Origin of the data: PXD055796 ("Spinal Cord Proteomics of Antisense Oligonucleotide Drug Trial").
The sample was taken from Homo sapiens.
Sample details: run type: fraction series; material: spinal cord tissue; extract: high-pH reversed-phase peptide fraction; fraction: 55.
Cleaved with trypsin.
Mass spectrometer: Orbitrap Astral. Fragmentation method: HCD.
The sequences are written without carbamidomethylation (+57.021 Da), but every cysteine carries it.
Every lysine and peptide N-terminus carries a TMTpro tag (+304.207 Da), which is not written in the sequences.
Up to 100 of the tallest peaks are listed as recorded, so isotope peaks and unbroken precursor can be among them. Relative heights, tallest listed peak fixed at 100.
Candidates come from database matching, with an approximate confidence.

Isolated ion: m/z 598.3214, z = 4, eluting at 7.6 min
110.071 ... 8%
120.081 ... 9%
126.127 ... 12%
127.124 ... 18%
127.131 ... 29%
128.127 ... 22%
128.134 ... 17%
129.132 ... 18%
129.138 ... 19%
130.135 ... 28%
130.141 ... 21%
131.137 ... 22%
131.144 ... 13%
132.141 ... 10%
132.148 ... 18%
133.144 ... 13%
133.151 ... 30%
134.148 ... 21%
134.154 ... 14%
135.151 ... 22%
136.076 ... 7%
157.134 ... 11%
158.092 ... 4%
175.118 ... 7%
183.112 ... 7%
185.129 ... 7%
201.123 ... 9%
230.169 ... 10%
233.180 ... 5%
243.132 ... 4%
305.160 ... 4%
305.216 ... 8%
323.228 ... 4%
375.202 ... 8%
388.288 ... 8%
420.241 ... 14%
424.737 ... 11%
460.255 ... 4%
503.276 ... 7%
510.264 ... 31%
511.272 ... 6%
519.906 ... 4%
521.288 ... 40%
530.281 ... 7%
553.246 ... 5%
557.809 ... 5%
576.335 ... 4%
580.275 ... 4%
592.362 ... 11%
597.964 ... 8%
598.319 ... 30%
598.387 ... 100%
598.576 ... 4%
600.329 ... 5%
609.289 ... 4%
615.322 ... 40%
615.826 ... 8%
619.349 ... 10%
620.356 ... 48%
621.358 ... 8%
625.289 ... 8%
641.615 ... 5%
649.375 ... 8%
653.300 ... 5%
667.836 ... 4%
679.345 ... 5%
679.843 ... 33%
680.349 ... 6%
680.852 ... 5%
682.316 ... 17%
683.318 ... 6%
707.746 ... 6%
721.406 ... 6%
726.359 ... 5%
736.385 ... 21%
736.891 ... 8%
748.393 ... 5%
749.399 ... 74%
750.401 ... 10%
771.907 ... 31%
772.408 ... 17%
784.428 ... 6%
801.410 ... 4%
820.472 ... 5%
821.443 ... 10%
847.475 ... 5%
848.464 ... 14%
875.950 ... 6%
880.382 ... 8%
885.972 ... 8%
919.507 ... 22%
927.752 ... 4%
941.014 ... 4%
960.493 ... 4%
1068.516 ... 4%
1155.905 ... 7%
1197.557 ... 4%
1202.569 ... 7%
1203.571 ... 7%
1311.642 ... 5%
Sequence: DTVEVALEDKGDSTFR, 0.99
Modified residues: only the fixed ones; Share of listed intensity explained: 74%; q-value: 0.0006; Protein: Filamin-C (FLNC, Q14315); Protein's organism: Homo sapiens; Measured neutral mass: 2389.256 Da; Order not fixed by the main ion series: S13-F15
Assignments:
* 749.40 = b4
* 620.36 = b3
* 615.32 = y8++
* 521.29 = b2
* 679.84 = y9++
* 510.26 = y4
* 771.91 = y11++
* 133.15 = reporter
* 598.32 = precursor++++
* 127.13 = reporter
* 130.14 = reporter
* 128.13 = reporter
* 131.14 = reporter
* 135.15 = reporter
* 919.51 = b6
* 736.39 = y10++
* 134.15 = reporter
* 130.14 = reporter
* 129.14 = reporter
* 127.12 = reporter
* 129.13 = reporter
* 132.15 = reporter
* 682.32 = y6
* 128.13 = reporter
* 772.41 = y11++ 13C
* 848.46 = b5
* 134.15 = reporter
* 420.24 = b1
* 131.14 = reporter
* 133.14 = reporter
* 126.13 = reporter
* 157.13 = int. AL-CO
* 592.36 = a3
* 821.44 = y12++
* 750.40 = b4 13C
* 132.14 = reporter
* 120.08 = imm. F
* 201.12 = int. TV
* 615.83 = y8++ 13C
* 621.36 = b3 13C
* 625.29 = y5
* 305.22 = whole tag
* 736.89 = y10++ 13C
* 885.97 = y13++
* 503.28 = b2-H2O
* 183.11 = int. TV-H2O
* 185.13 = int. AL
* 175.12 = y1
* 680.35 = y9++ 13C
* 683.32 = y6 13C
* 721.41 = a4
* 511.27 = y4 13C
* 680.85 = y9++ 13C2
* 820.47 = a5
* 557.81 = y7++
* 941.01 = b12++
* 305.16 = y2-NH3
* 243.13 = int. LE
* 158.09 = y1-NH3